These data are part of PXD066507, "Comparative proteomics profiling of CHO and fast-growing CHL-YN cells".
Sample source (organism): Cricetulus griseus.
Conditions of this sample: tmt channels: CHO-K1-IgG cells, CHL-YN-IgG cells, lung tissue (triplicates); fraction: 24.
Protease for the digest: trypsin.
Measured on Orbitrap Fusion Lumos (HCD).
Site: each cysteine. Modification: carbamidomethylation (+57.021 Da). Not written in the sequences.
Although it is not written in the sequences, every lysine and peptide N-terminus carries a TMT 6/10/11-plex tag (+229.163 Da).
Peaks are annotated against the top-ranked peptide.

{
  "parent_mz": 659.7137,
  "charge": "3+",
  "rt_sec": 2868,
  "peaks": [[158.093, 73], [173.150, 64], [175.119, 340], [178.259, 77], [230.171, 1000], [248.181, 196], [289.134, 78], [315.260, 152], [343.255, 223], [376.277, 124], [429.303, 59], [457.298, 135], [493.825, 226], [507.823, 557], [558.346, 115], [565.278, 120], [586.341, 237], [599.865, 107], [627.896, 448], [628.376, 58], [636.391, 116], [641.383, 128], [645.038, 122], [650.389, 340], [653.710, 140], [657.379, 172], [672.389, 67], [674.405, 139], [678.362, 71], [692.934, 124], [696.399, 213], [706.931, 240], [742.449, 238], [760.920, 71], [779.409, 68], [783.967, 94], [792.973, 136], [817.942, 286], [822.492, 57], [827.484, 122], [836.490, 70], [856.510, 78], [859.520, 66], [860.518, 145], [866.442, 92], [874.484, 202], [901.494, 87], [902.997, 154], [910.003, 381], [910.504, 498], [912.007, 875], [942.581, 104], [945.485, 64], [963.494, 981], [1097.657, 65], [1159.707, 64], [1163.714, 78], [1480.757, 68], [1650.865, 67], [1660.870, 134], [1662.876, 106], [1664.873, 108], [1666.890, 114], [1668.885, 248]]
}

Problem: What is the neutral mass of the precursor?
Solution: It is 1976.119 Da, since (m/z − 1.00728) × 3 gives that value.

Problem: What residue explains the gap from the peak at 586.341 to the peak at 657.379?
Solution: For a gap of 71.038, the match is alanine (A), with residue mass 71.037.

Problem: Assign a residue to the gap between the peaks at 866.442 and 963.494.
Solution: The residue mass of proline (P) is 97.053, which matches the gap of 97.052.

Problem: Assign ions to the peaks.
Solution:
* 175.119 = y1
* 565.278 = y5
* 678.362 = y6
* 779.409 = y7
* 866.442 = y8
* 963.494 = y9
* 696.399 = y11(2+)
* 760.920 = y12(2+)
* 817.942 = y13(2+)
* 343.255 = b1
* 457.298 = b2
* 586.341 = b3
* 657.379 = b4
* 507.823 = b5(2+)
* 599.865 = b7(2+)
* 650.389 = b8(2+)
* 706.931 = b9(2+)
* 742.449 = b10(2+)
* 792.973 = b11(2+)
* 836.490 = b12(2+)
* 158.093 = y1-NH3
* 289.134 = y2-NH3
* 945.485 = y9-H2O
* 641.383 = b8-H2O(2+)
* 783.967 = b11-H2O(2+)
* 827.484 = b12-H2O(2+)
* 315.260 = a1
* 429.303 = a2
* 558.346 = a3
* 653.710 = prec-H2O(3+)
* 672.389 = int NEAK
* 230.171 = cleaved tag

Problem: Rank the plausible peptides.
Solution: LNEAKPSTIATSMR 99%

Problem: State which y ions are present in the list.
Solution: y1, y5, y6, y7, y8, y9, y11, y12 and y13.

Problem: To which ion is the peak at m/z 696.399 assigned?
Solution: m/z 696.399: y11(2+), the last 11 residues (AKPSTIATSMR), charge 2+.

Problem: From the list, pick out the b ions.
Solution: b1, b2, b3, b4, b5, b7, b8, b9, b10, b11 and b12.